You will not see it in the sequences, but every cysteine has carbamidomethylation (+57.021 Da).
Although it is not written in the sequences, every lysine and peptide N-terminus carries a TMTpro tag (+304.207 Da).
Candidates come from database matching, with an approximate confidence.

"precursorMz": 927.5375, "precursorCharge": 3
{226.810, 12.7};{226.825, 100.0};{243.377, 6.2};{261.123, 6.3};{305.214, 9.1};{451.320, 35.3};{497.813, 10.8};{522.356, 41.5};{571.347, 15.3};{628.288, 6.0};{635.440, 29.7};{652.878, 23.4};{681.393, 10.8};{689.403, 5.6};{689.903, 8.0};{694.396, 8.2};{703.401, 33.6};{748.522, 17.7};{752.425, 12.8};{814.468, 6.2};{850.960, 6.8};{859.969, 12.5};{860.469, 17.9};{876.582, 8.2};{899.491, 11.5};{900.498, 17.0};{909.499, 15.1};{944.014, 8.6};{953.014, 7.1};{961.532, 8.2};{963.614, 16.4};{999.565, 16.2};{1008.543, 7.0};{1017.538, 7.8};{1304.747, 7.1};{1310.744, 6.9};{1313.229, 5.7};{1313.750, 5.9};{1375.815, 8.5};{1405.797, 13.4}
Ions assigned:
- 451.320: y1 +K
- 522.356: y2 +A
- 635.440: y3 +L
- 748.522: y4 +L
- 876.582: y5 +Q
- 963.614: y6 +S
- 1375.815: y10
- 497.813: b4(2+)
- 571.347: b5(2+) +F
- 1304.747: b6 +Y
- 652.878: b6(2+)
- 1405.797: b7 +T
- 703.401: b7(2+)
- 859.969: b10(2+) +PSE
- 909.499: b11(2+) +V
- 953.014: b12(2+) +S
- 694.396: b7-H2O(2+)
- 850.960: b10-H2O(2+)
- 900.498: b11-H2O(2+)
- 944.014: b12-H2O(2+)
- 305.214: whole tag
- 860.469: b10(2+) M+1
Plausible peptides:
  KAGEFYTPSEVSQLLAK | almost certain, 99%
Modified residues: only the fixed ones; Error: -1.3 ppm; Matched intensity: 60%; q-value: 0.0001; Protein: site-specific DNA-methyltransferase (adenine-specific) (hsdM, Q6MH61); Organism: Bdellovibrio bacteriovorus; Stretches of unproven order: K1-E4, P8-E10

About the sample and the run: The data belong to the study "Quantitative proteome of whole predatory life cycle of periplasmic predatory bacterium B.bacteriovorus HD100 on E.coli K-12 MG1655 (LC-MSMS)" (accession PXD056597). Sample from Bdellovibrio bacteriovorus HD100. Cleaved with trypsin. Spectrometer: Orbitrap Fusion Lumos.